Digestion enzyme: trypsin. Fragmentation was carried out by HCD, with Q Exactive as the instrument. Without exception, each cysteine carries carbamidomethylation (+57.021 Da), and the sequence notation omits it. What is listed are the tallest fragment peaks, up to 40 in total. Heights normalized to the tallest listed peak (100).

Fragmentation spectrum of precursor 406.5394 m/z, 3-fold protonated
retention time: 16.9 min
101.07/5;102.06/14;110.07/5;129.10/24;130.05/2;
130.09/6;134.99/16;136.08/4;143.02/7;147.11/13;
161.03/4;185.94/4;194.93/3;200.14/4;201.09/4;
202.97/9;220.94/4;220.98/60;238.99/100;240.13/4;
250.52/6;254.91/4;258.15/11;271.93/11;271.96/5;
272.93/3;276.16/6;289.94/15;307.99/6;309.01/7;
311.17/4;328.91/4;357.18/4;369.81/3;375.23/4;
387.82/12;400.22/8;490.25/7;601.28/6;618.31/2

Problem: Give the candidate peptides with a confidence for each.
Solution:
#1 AKEAAEQDVEK	secure

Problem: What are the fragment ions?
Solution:
147.11 y1+
276.16 y2+
375.23 y3+
490.25 y4+
618.31 y5+
200.14 b2+
400.22 b4+
129.10 y1-H2O+
130.09 y1-NH3+
258.15 y2-H2O+
601.28 y5-NH3+
311.17 b3-H2O+
101.07 imm Q
102.06 imm E